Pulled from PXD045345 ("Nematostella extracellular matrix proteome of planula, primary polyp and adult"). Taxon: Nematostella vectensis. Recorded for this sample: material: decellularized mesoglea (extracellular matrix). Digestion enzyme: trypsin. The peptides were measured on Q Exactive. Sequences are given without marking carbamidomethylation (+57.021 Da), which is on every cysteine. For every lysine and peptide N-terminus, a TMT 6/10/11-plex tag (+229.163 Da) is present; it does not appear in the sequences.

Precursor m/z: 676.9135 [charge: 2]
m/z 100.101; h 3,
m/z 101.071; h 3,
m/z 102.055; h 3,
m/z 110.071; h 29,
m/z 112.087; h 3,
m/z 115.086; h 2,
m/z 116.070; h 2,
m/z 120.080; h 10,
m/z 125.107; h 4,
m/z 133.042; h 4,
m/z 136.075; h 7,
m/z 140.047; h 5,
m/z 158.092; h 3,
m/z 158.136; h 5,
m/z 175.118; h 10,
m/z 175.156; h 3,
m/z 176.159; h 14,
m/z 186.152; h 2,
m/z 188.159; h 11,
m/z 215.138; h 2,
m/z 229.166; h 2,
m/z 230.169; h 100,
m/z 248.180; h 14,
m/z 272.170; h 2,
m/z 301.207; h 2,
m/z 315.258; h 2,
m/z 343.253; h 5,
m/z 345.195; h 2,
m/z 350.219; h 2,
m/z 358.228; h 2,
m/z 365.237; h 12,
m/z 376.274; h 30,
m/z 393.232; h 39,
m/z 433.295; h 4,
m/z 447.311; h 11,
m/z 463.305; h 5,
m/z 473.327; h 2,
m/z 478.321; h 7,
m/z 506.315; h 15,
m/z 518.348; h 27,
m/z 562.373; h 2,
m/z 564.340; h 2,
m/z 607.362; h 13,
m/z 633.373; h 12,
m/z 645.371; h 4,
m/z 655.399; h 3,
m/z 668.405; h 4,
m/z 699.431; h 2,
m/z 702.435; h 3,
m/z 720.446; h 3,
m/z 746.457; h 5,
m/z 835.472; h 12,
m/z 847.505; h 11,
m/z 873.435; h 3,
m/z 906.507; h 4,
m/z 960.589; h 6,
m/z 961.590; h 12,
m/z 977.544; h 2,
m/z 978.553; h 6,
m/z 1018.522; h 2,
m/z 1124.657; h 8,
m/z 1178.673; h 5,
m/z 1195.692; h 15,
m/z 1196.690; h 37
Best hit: YITIDAAK
ID confidence: 0.99
Elemental formula: C57[13C]8H107N11[15N]2O17
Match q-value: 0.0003
Labelled peaks:
  376.274 y1
  447.311 y2
  518.348 y3
  633.373 y4
  746.457 y5
  847.505 y6
  960.589 y7
  393.232 b1
  506.315 b2
  607.362 b3
  720.446 b4
  835.472 b5
  906.507 b6
  977.544 b7
  702.435 b4-18
  365.237 a1
  478.321 a2
  136.075 immonium Y
  230.169 intact tag